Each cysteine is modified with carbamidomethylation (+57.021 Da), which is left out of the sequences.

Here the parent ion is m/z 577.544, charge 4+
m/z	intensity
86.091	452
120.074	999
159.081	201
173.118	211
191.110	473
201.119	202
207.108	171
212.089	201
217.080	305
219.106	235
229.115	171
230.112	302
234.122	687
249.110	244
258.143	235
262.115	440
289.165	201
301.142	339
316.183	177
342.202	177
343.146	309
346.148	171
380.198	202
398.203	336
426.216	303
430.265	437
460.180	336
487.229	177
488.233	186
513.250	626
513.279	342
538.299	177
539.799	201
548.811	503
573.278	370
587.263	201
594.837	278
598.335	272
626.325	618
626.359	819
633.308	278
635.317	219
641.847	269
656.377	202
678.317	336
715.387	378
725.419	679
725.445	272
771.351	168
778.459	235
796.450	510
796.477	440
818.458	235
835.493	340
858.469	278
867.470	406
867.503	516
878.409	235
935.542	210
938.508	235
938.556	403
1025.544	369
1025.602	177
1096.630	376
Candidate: NFESLSEAFSVASAAAVLSHNR
How sure: 0.99
Next best: none in contention
Modifications: none
Elemental formula: C100H155N29O34
Theoretical neutral mass: 2306.1291 Da
Bond coverage: 14 of 21
Measured neutral mass: 2306.147 Da
Interpreted peaks: y2 (289.165), y3 (426.216), y4 (513.250), y5 (626.325), y6 (725.419), y7 (796.450), y8 (867.470), y9 (938.508), y10 (1025.544), y10++ (513.279), y12++ (598.335), y13++ (641.847), y14++ (715.387), b2 (262.115), b6 (678.317), y11-H2O++ (539.799), b4-H2O (460.180), a2 (234.122), precursor-NH3++++ (573.278), ASA internal (230.112), SVA internal (258.143)

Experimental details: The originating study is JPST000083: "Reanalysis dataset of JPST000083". Sample organism: Homo sapiens. Recorded for this sample: strain: 414C2 induced pluripotent stem cell line; material: cells. Proteins were subjected to digestion with trypsin. The instrument used was TripleTOF 5600.